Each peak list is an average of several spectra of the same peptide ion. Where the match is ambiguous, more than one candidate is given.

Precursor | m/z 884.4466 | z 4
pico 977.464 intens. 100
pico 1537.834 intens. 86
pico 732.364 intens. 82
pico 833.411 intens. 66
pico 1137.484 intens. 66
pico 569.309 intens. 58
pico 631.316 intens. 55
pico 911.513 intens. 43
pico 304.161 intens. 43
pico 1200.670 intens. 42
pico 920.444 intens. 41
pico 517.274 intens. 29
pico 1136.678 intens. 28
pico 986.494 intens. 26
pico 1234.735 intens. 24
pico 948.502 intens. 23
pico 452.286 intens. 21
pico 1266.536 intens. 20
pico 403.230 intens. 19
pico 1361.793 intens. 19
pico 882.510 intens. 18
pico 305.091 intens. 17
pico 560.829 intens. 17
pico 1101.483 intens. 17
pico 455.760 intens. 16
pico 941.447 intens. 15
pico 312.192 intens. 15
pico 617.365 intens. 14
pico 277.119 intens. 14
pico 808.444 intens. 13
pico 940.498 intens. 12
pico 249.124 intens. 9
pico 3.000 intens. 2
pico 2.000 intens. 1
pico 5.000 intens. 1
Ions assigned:
304.161  y2 +ER
403.230  y3 +V
517.274  y4 +N
631.316  y5 +N
732.364  y6 +T
833.411  y7 +T
920.444  y8 +S
977.464  y9 +G
1266.536  y11 +EC(cam)
1136.678  b10
617.365  b11^2 +P
249.124  internal-TF
277.119  internal-FE
305.091  internal-C(cam)GS
312.192  internal-PIT
452.286  internal-PLLQ
Candidate sequences:
* LIPITSQNRIPLLQNGTFDFEC(cam)GSTTNNVER - very likely
Mods: carbamidomethylation on C22 | Cleavages seen: 11 of 30 | Species: Escherichia coli | Order not shown by the fragments: L1-I10, L12-F20, E21-C22, E30-R31

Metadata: organism=Escherichia coli. The data were collected using HCD fragmentation.